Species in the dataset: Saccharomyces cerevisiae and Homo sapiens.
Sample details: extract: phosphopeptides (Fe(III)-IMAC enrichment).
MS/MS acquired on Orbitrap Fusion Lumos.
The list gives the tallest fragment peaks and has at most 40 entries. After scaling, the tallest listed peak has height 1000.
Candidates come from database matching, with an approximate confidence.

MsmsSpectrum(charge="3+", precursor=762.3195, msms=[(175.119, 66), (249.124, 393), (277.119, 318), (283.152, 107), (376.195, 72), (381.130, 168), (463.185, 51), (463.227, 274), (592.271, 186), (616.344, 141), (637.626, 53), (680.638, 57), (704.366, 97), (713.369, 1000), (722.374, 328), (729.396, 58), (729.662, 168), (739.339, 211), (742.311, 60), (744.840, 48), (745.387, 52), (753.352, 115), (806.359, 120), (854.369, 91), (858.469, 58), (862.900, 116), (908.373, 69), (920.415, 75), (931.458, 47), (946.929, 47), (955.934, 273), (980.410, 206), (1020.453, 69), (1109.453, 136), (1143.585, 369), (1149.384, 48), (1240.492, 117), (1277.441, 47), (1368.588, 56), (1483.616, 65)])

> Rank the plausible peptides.
FEADLKDKMEGS[Phospho]DFESSGGR
Reliability: high

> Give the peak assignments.
  175.12 y1
  376.20 y4
  463.23 y5
  592.27 y6
  739.34 y7
  854.37 y8
  277.12 b2
  463.19 b4
  704.37 b6
  980.41 y10-H3PO4
  1109.45 y11-H3PO4
  1240.49 y12-H3PO4
  1368.59 y13-H3PO4
  1483.62 y14-H3PO4
  742.31 y14-H3PO4++
  806.36 y15-H3PO4++
  920.42 y17-H3PO4++
  955.93 y18-H3PO4++
  1020.45 y19-H3PO4++
  249.12 a2
  729.66 parent-H3PO4+++